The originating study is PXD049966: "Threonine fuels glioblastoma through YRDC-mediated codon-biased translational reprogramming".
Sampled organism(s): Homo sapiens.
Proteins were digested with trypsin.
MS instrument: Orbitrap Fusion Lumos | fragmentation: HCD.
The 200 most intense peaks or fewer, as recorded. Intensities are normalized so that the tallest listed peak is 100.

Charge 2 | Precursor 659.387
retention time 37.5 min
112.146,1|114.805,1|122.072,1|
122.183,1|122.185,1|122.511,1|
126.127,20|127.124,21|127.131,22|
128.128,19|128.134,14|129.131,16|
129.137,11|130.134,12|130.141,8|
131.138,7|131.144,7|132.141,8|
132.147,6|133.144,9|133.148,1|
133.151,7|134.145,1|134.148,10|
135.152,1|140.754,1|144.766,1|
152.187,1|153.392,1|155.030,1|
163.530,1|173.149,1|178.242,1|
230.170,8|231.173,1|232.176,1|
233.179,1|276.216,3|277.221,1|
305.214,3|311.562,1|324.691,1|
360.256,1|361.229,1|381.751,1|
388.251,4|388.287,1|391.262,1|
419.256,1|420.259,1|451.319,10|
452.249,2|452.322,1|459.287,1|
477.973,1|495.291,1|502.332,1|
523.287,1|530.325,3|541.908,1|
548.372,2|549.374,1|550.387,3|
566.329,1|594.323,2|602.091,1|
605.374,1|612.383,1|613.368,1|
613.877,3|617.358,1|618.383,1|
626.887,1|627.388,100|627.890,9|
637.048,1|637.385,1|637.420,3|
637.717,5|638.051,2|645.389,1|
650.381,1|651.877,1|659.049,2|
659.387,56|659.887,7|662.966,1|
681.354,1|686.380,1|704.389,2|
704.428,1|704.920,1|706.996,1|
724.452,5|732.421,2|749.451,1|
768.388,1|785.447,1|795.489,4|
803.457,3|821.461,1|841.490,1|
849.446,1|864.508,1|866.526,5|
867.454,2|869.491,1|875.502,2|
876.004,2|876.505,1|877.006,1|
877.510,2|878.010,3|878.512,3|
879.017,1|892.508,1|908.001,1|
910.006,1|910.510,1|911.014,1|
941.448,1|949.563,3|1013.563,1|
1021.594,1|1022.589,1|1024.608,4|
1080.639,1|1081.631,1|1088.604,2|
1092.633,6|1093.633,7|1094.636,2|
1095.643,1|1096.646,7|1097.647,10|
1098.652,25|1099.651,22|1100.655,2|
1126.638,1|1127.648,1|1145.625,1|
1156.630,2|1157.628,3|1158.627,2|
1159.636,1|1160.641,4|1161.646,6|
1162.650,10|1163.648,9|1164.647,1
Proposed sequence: (+304.21)-M(+15.99)AASSVK(+304.21)
Estimated confidence: 0.90
Chemical formula: C44[13C]14H102N10[15N]4O17S
Theoretical neutral mass: 1316.7619 Da
From protein: Myb-binding protein 1A (MYBBP1A, Q9BQG0)
Residues whose order the peaks leave open: none
Matched peaks:
126.127	reporter
127.124	reporter
127.131	reporter
128.128	reporter
128.134	reporter
129.131	reporter
129.137	reporter
130.134	reporter
130.141	reporter
131.138	reporter
131.144	reporter
132.141	reporter
132.147	reporter
133.144	reporter
133.148	reporter
133.151	reporter
134.145	reporter
134.148	reporter
135.152	reporter
305.214	tag ion
451.319	y(1)
452.249	b(1)
452.322	y(1) isotope
459.287	b(2)-CH4SO
495.291	a(2)
523.287	b(2)
530.325	b(3)-CH4SO
550.387	y(2)
566.329	a(3)
594.323	b(3)
617.358	b(4)-CH4SO
627.388	precursor-CH4SO 2+
627.890	precursor-CH4SO 2+ isotope
637.420	y(3)
650.381	precursor-H2O 2+
659.387	precursor 2+
659.887	precursor 2+ isotope
681.354	b(4)
704.389	b(5)-CH4SO
724.452	y(4)
768.388	b(5)
795.489	y(5)
803.457	b(6)-CH4SO
849.446	b(6)-H2O
866.526	y(6)
867.454	b(6)